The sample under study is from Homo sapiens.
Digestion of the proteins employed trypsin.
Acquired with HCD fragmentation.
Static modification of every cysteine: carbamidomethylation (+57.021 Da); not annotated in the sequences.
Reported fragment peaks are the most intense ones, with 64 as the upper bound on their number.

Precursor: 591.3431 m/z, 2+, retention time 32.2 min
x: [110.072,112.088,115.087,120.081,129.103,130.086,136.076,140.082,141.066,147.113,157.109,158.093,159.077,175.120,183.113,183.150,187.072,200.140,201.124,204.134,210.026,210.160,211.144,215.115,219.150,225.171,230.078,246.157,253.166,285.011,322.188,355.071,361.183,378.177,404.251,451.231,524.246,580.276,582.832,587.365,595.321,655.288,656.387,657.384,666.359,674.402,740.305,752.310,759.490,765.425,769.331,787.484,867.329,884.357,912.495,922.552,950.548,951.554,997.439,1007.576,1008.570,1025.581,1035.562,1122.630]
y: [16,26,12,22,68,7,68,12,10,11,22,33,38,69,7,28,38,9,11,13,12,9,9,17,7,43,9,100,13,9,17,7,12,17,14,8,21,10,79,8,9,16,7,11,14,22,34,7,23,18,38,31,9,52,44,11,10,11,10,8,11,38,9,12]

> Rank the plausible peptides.
RIFVASLYGR - almost certain

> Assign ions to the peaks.
582.832 prec-NH3^2; 175.120 y1; 136.076 Y immonium; 912.495 y8; 1025.581 y9; 158.093 y1-NH3; 787.484 b7; 112.088 R-NH3 immonium; 759.490 a7; 120.081 F immonium; 674.402 b6; 157.109 y1-H2O; 765.425 y7; 215.115 y2-NH3; 378.177 y3-NH3; 666.359 y6; 253.166 b2-NH3; 922.552 a8; 951.554 b8 iso1; 950.548 b8; 595.321 y5; 587.365 b5; 1007.576 b9; 656.387 b6-H2O
Another precursor seems to contribute: DALDNMYDAR (2+, m/z 592.26): 187.072 b2; 246.157 y2; 361.183 y3; 524.246 y4; 655.288 y5; 769.331 y6; 884.357 y7; 997.439 y8